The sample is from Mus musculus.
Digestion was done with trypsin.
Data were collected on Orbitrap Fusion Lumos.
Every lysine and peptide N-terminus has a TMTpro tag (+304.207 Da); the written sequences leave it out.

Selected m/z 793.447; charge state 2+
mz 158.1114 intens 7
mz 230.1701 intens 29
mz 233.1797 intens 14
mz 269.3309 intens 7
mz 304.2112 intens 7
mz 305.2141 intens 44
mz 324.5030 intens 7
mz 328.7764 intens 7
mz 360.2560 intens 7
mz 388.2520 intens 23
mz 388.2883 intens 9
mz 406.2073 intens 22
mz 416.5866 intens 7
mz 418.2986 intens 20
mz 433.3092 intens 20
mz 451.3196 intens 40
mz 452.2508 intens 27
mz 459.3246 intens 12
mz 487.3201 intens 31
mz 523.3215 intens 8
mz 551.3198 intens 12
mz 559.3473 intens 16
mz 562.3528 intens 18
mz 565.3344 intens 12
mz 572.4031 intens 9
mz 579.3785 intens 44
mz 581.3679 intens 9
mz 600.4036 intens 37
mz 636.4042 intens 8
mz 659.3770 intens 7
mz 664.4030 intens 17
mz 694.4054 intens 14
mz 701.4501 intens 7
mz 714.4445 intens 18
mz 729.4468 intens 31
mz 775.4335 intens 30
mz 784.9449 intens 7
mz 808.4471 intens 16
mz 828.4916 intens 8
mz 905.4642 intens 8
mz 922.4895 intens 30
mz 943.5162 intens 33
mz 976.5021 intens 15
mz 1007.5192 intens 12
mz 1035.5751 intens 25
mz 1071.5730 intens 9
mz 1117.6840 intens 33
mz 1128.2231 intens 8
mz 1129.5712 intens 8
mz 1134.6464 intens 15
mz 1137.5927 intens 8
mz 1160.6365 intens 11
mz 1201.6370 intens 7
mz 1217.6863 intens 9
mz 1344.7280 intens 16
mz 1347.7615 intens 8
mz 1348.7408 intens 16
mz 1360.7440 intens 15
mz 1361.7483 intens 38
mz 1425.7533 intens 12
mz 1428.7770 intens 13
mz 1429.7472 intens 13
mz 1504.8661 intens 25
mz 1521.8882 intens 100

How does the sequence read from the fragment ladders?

With a charge of 2+, the precursor at m/z 793.447 amounts to 1584.879 Da as a neutral molecule.

In the y series, reading runs from the C-terminus and begins at water plus a proton (19.018):
y1 451.3196: +432.3018 = K(+304.21)
y2 579.3785: +128.0589 = Q
y3 694.4054: +115.0269 = D
y4 808.4471: +114.0417 = N
y5 922.4895: +114.0424 = N
y6 1035.5751: +113.0856 = L/I
y7 1134.6464: +99.0713 = V
Final y -> MH+: 451.24 = M(+15.99) with the terminal +304.21

The b-ion series, read from the N-terminus, with a start of 1.007 (one proton):
b1 452.2508: +451.2435 = M(+15.99) with the terminal +304.21
b2 551.3198: +99.0690 = V
b3 664.4030: +113.0832 = L/I
b 1007.5192: +343.1162 = unidentified residues
From the final b ion to the whole peptide (MH+ minus water): 560.36 = a gap consistent with K(+304.21) + Q

Record: peptide M[+15.9949]VLNNDQK, matched; mass 1584.879 Da, calculated. Note that the steps do not separate L from I.

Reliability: secure
Matched peaks: 305.21 cleaved tag, 579.38 y2, 451.32 y1, 600.40 b3-CH4SO, 943.52 b6-CH4SO, 487.32 b2-CH4SO, 922.49 y5, 452.25 b1, 1035.58 y6, 433.31 y1-H2O, 562.35 y2-NH3, 714.44 b4-CH4SO, 664.40 b3, 808.45 y4, 1134.65 y7, 694.41 y3, 551.32 b2, 1007.52 b6, 1071.57 b7-CH4SO, 905.46 y5-NH3, 636.40 a3, 828.49 b5-CH4SO, 523.32 a2